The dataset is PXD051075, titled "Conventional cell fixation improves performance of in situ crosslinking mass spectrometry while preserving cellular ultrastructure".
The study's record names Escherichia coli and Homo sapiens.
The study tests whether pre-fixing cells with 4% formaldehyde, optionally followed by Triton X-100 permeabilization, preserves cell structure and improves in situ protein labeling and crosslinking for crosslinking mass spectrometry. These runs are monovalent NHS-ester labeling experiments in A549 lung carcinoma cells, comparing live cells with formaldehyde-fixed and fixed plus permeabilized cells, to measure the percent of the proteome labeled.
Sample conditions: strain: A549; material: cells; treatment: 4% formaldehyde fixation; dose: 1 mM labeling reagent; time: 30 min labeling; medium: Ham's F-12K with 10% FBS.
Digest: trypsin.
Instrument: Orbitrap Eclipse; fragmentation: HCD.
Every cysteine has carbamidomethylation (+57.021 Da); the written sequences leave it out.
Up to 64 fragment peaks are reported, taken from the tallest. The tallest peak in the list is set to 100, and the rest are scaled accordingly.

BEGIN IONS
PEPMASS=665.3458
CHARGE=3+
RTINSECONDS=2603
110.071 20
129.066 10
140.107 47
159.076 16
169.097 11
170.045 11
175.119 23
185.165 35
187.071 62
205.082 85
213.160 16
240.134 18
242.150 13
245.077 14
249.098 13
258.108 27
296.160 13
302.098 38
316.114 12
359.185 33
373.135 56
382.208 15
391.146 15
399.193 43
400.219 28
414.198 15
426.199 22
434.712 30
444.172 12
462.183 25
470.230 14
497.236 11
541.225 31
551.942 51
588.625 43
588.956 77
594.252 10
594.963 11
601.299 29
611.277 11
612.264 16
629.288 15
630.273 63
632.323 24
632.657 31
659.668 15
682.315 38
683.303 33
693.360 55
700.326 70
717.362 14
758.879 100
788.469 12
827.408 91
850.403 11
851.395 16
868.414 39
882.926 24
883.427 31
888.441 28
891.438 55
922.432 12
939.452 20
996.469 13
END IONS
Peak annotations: 175.12 is y1 +R; 717.36 is y5; 359.19 is y5++; 601.30 is y10++; 693.36 is y11++ +K[+56.0262]; 758.88 is y12++ +M; 827.41 is y13++ +H; 551.94 is y13+++; 891.44 is y14++ +Q; 632.32 is y15+++ +L; 213.16 is b2 +VL; 882.93 is y14-NH3++; 296.16 is b5-H2O++; 185.17 is a2; 659.67 is p-NH3+++; 373.14 is DQE internal; 414.20 is VQAD internal; 444.17 is ADQE internal; 110.07 is Imm-H; 632.66 is y15+++ iso1; 883.43 is y14-NH3++ iso1
Interpretation: VLQHMK[+56.0262]AVQADQERER - uncertain, 40% or something else - uncertain, 60%
Measured neutral mass: 1993.016 Da